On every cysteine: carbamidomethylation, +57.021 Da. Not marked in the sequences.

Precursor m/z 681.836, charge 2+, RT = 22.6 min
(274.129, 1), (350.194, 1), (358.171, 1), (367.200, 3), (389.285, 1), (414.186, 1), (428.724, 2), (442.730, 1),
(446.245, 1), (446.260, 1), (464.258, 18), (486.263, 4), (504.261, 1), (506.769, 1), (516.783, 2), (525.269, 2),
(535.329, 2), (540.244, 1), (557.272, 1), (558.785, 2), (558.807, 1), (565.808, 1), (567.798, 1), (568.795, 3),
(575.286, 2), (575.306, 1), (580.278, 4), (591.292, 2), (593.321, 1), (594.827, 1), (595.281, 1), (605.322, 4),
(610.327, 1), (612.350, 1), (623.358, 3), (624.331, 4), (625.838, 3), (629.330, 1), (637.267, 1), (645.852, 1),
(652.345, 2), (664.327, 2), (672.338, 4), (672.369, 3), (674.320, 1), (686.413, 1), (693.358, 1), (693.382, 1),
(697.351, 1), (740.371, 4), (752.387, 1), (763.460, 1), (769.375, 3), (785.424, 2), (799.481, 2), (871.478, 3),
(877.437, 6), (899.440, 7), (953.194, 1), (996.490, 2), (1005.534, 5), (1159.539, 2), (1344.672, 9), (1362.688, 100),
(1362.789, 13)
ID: DIEKHFEPYGK - 0.70; or DLEKHFEPYGK - 0.25
I/L variants: identical fragment masses.
Neutral mass: 1361.657 Da
Ions assigned (first sequence):
367.200  y3
464.258  y4
740.371  y6
877.437  y7
1005.534  y8
567.798  y9 2+
624.331  y10 2+
358.171  b3
486.263  b4
899.440  b7
996.490  b8
1159.539  b9
580.278  b9 2+
446.245  y4-H2O
575.286  y5-H2O
558.785  y9-H2O 2+
605.322  b5-H2O
752.387  b6-H2O
1362.688  precursor
414.186  int. HFE

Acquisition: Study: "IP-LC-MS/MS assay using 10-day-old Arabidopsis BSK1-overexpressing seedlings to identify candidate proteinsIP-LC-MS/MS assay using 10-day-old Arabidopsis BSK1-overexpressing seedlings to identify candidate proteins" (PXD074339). Species of origin: Arabidopsis thaliana. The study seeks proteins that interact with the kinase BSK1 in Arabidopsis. Sample details: material: seedlings; time: 10 days; extract: anti-GFP immunoprecipitation. The protease here was trypsin. Acquisition: CID on timsTOF Pro.